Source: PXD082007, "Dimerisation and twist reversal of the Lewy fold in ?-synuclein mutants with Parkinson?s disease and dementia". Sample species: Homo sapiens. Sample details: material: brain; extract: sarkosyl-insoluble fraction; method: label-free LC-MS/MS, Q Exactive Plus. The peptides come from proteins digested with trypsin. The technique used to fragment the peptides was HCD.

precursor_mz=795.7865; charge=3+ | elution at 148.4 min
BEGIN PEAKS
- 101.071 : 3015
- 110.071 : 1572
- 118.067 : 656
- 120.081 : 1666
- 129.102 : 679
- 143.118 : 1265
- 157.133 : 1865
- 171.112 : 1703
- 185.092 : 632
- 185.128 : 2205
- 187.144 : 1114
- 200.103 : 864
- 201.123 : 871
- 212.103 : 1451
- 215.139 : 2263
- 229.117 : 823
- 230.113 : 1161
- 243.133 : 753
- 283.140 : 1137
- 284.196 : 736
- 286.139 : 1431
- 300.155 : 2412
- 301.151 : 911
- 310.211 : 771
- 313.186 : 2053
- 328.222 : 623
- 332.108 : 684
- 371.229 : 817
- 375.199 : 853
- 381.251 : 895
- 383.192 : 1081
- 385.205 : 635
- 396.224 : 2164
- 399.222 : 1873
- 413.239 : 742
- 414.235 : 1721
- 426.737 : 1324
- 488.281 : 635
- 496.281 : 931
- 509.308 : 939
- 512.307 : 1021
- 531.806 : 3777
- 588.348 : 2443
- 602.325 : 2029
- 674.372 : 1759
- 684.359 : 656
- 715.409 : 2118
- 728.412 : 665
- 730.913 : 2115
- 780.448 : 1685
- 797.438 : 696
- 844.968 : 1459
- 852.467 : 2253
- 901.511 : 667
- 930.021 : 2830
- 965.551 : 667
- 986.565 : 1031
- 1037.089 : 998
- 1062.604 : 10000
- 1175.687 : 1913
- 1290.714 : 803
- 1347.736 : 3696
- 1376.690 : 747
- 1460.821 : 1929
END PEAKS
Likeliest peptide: LAQTLGLEVLGDIPLHLNIREA (firm)
Modified residues: none; Calculated mass: 2384.3427 Da; Mass error: -2.1 ppm; Matched intensity: 88%; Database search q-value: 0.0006; Protein match: Iron-sulfur cluster transfer protein NUBPL (NUBPL, Q8TB37); Protein positions: 262-283; Organism: Homo sapiens; Neutral mass: 2384.338 Da; Cleavage: one end was not made by the enzyme; Order taken from the database: L1-A2, R20-A22
Annotated peaks: 101.071: imm(Q), 110.071: imm(H), 143.118: int. LG-CO, 157.133: a2+, 171.112: int. LG, 185.128: b2+, 187.144: int. TL-CO, 200.103: int. AQ, 201.123: int. EV-CO, 212.103: int. QT-H2O, 215.139: int. TL, 229.117: int. EV, 230.113: int. QT, 243.133: int. LE, 283.140: int. AQT-H2O, 284.196: int. LGL, 286.139: int. LGD, 300.155: int. GLE, 301.151: int. AQT, 313.186: b3+, 375.199: y3+, 383.192: int. GDIP, 385.205: int. VLGD, 396.224: b4-H2O+, 399.222: int. GLEV, 413.239: int. LGLE, 414.235: b4+, 426.737: y7++, 488.281: y4+, 509.308: b5-H2O+, 531.806: y9++, 588.348: y10++, 602.325: y5+, 674.372: y12++, 715.409: y6+, 730.913: y13++, 780.448: y14++, 844.968: y15++, 852.467: y7+, 901.511: y16++, 930.021: y17++, 965.551: y8+, 986.565: y18++, 1037.089: y19++, 1062.604: y9+, 1175.687: y10+, 1290.714: y11+, 1347.736: y12+, 1460.821: y13+